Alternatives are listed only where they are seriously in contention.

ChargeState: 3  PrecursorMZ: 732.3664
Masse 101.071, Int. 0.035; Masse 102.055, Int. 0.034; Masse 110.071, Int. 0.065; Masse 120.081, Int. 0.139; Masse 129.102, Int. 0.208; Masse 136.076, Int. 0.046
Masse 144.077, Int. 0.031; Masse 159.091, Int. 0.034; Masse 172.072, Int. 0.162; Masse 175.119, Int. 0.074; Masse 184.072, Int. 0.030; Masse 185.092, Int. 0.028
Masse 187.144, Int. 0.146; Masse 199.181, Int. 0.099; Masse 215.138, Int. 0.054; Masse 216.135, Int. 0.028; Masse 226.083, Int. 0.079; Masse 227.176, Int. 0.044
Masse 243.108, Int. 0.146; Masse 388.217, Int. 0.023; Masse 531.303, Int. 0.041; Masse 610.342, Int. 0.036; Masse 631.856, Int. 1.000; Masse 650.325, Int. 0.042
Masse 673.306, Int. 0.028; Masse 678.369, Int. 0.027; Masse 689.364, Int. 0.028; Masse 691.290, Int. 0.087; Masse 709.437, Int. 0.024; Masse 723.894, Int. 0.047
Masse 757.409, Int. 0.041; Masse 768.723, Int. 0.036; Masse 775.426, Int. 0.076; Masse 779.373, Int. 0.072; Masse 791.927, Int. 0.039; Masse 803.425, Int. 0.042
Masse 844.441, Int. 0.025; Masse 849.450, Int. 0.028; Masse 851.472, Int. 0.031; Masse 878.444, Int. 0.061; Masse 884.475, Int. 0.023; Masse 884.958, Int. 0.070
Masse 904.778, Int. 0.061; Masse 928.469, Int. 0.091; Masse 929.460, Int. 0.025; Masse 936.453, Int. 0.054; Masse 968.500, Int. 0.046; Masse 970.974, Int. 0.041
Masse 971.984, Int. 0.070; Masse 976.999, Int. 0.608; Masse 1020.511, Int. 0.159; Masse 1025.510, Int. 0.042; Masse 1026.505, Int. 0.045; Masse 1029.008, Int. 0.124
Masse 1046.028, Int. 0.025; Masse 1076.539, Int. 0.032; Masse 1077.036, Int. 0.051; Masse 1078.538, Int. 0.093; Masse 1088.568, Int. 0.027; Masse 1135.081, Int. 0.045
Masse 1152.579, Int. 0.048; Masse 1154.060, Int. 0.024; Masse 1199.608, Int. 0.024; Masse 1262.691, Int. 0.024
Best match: NGAPSYLDDPRYCTAIGLIR - fairly high, 90%
Calculated monoisotopic mass: 2194.0841 Da | Error: -3.1 ppm | Cleavages seen: 8 of 19 | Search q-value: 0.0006 | Source protein: Cell division protein FtsA (ftsA, B2ULV3) | Protein positions: 356-375 | Taxon: Akkermansia muciniphila | Neutral mass: 2194.077 Da | Residues the ladder does not order: N1-G2, L7-D8, P10-I19
Identified fragments: y_11^2 631.86, y_17^2 977.00, b_2 172.07, b_3 243.11, internal LI-CO 199.18, y_16^2 928.47, internal PSYLDD 691.29, b_3-NH3 226.08, y_1 175.12, y_15^2 884.96, Imm-Y 136.08, internal LI 227.18, y_14^2 803.43, a_2 144.08, internal PS 185.09, y_12^2 689.36

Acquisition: The sample was sourced from Akkermansia muciniphila ATCC BAA-835. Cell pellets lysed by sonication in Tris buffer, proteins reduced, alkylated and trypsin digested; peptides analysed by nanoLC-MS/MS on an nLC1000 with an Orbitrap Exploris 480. Protease used: trypsin. Fragmentation: HCD; instrument: Orbitrap Exploris 480.